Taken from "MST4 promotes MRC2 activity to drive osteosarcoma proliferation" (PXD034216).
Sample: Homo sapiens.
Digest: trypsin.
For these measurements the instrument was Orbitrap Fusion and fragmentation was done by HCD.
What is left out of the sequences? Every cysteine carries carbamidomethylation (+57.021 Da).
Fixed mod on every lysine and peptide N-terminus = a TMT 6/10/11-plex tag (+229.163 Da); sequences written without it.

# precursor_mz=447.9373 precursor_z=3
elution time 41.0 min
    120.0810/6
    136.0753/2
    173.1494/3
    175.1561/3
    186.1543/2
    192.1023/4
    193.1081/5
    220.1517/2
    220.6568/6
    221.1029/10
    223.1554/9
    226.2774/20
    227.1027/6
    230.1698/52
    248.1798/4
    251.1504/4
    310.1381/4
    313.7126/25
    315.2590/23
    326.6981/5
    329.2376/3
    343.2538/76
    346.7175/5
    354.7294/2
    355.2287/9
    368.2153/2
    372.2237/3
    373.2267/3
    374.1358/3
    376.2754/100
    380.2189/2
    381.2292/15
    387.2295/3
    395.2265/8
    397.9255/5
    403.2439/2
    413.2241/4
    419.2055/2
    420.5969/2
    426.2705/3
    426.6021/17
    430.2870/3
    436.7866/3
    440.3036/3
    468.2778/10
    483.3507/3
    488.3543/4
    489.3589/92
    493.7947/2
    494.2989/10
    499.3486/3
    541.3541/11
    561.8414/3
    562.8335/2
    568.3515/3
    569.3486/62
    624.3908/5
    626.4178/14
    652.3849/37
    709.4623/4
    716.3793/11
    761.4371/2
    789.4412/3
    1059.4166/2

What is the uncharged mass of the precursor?
1340.790 Da, the result of (m/z minus 1.00728) times 3.

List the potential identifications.
IPEM[Oxidation]HLK
Conf.: 99%

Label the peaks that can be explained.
[(223.16, "HL-28 internal"), (227.10, "PE internal"), (230.17, "cleaved tag"), (251.15, "HL internal"), (313.71, "y3^2+"), (315.26, "a1"), (343.25, "b1"), (355.23, "y4-64^2+"), (374.14, "PEM[Oxidation] internal"), (376.28, "y1"), (387.23, "y4^2+"), (426.60, "prec-64^3+"), (440.30, "b2"), (489.36, "y2"), (541.35, "a3"), (569.35, "b3"), (626.42, "y3"), (652.38, "b4-64"), (716.38, "b4"), (789.44, "b5-64")]

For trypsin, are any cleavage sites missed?
Missed sites: 0.

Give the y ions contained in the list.
y1, y2, y3 and y4.